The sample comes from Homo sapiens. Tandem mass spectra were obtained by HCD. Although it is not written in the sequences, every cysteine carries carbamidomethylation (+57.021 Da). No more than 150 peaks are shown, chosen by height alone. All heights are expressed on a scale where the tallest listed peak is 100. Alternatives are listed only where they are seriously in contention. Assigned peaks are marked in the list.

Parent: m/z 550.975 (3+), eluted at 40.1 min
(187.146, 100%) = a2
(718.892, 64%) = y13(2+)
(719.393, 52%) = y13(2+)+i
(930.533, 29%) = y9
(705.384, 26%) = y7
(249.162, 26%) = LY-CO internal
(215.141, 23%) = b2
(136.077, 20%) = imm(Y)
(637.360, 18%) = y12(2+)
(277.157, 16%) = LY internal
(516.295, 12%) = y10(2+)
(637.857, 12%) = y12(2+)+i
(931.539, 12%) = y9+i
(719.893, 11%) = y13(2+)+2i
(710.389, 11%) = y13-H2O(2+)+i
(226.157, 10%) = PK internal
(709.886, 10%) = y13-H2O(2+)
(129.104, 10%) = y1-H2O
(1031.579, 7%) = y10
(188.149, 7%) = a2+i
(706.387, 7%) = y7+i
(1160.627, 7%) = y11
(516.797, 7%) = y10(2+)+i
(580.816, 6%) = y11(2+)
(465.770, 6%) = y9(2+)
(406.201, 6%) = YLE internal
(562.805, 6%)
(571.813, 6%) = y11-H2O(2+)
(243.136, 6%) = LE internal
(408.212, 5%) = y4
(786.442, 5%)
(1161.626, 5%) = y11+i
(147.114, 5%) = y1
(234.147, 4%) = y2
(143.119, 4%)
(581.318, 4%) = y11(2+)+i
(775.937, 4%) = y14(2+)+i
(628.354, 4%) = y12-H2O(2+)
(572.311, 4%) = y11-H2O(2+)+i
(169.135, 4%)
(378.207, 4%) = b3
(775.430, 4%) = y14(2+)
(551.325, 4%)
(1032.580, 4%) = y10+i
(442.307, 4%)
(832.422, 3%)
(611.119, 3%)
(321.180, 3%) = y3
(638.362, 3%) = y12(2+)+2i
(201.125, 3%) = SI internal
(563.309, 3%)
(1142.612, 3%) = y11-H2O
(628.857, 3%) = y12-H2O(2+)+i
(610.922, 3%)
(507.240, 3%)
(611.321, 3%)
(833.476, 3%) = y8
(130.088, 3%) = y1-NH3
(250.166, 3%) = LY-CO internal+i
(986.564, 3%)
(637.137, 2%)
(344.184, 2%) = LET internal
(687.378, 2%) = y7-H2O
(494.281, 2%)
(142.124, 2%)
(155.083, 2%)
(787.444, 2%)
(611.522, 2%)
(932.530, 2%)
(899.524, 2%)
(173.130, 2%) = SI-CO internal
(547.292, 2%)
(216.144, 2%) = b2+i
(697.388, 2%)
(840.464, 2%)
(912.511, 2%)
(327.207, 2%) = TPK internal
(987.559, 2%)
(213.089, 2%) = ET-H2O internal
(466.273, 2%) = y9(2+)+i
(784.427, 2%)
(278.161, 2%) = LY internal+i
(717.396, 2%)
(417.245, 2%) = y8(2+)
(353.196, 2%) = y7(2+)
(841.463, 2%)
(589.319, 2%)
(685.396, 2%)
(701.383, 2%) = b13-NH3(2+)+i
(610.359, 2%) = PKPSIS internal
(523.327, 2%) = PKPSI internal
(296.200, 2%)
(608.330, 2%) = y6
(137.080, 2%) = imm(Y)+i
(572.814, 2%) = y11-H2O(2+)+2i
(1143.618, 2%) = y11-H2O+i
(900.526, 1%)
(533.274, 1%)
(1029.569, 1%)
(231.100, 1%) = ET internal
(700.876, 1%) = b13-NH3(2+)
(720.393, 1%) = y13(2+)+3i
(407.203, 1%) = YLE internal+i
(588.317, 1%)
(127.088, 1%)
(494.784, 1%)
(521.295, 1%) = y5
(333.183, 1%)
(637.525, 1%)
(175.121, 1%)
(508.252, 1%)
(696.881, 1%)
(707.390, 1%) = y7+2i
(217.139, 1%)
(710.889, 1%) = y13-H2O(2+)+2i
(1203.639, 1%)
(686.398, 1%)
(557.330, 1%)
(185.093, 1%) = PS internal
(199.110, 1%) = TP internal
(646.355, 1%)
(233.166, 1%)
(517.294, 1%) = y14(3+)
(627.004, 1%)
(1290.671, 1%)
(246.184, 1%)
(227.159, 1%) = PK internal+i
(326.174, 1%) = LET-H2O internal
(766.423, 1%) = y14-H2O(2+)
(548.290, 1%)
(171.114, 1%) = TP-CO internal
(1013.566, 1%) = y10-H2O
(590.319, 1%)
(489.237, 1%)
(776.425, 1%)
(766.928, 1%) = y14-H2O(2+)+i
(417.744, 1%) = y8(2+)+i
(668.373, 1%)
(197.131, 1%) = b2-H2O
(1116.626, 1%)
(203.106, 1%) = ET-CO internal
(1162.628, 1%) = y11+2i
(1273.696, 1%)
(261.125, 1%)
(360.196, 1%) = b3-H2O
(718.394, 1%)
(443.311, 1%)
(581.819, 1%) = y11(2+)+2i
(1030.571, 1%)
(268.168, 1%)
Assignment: TLYLETPKPSISSSK (prob. 99%)
Modified residues: none
Molecular formula: C74H123N17O25
Explained intensity: 84%
Bond coverage: 14 of 14
Species: Homo sapiens
Observed mass: 1649.903 Da
Stretches of unproven order: none